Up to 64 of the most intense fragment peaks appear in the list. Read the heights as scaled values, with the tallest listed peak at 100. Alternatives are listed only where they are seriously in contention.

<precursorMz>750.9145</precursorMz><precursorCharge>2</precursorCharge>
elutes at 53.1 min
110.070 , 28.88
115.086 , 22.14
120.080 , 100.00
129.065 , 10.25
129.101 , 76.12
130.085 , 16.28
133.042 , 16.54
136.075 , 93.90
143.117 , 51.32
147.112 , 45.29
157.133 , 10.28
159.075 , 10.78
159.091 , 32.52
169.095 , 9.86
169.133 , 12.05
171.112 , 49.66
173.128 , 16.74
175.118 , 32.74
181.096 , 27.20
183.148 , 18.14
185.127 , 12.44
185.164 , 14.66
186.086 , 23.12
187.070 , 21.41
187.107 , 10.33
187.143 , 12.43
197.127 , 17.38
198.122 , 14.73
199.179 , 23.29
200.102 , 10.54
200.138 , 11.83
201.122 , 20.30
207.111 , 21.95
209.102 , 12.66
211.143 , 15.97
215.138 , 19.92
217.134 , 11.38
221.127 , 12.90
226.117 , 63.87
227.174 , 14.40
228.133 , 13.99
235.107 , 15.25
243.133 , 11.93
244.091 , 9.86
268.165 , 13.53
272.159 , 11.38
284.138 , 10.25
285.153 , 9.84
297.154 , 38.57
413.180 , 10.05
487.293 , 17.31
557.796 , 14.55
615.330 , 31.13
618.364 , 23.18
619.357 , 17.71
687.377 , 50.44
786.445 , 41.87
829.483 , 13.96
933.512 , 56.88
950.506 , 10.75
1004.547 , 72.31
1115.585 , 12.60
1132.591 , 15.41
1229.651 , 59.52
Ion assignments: 175.118 -> y1+, 487.293 -> y5+, 687.377 -> y7+, 786.445 -> y8+, 933.512 -> y9+, 1004.547 -> y10+, 1132.591 -> y11+, 1229.651 -> y12+, 615.330 -> y12++, 171.112 -> b2+, 272.159 -> b3+, 1115.585 -> y11-NH3+, 557.796 -> y11-H2O++, 143.117 -> a2+, 200.102 -> internal AAG, 297.154 -> internal PQA, 120.080 -> imm. F
Putative peptide: GITPQAFVAEIAAGR [0.99]
Modified residues: none
Monoisotopic mass: 1499.8096 Da
Precursor error: +3.2 ppm
Intensity explained: 41%
Bond coverage: 9 of 14
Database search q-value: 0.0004
Order taken from the database: G1-I2, A9-E10, I11-G14

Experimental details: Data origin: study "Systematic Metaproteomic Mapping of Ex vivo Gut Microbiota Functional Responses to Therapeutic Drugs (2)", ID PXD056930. The study tests how 312 therapeutic compounds affect the metaproteomes of six ex vivo cultured human gut microbiota, looking at functional redundancy and antimicrobial resistance proteins. This deposit holds two label-free runs from the drug-screen plates. The digesting enzyme was trypsin. Instrument: Orbitrap Exploris 480, HCD.